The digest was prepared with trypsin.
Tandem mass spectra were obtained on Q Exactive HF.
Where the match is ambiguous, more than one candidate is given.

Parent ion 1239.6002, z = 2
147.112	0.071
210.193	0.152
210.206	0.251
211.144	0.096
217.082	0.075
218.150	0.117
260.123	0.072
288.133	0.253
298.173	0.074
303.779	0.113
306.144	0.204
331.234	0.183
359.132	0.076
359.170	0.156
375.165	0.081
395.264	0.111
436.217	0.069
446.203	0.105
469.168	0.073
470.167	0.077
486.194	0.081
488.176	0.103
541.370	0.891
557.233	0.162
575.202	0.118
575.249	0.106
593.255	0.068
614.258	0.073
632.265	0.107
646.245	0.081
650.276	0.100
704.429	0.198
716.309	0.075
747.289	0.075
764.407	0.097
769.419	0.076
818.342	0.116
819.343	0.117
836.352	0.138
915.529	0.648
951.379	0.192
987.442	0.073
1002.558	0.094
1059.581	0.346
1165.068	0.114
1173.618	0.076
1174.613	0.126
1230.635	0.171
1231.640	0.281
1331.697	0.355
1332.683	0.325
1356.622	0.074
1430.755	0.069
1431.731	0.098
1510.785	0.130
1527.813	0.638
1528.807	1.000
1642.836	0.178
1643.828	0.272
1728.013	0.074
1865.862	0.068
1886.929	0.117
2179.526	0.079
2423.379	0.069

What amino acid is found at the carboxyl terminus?
K (lysine).

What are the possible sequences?
GFTASEGWDPVTGNGSPNYPLLAK
P(correct): 0.99

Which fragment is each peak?
  147.112 y1
  211.144 internal PL
  217.082 internal SE
  218.150 y2
  260.123 internal TAS
  288.133 b3-H2O
  298.173 internal PVT
  306.144 b3
  331.234 y3
  359.132 internal GWD
  359.170 b4-H2O
  375.165 internal PNY
  395.264 internal PLLA
  446.203 b5-H2O
  488.176 internal EGWD
  541.370 y5
  575.249 b6-H2O
  593.255 b6
  632.265 b7-H2O
  650.276 b7
  704.429 y6
  764.407 y15^2
  818.342 b8-H2O
  819.343 b8-H2O iso1
  836.352 b8
  915.529 y8
  951.379 b9
  1002.558 y9
  1059.581 y10
  1173.618 y11
  1230.635 y12
  1331.697 y13
  1430.755 y14
  1510.785 y15-NH3
  1527.813 y15
  1528.807 y15 iso1
  1642.836 y16
  1643.828 y16 iso1

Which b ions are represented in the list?
b3, b6, b7, b8 and b9.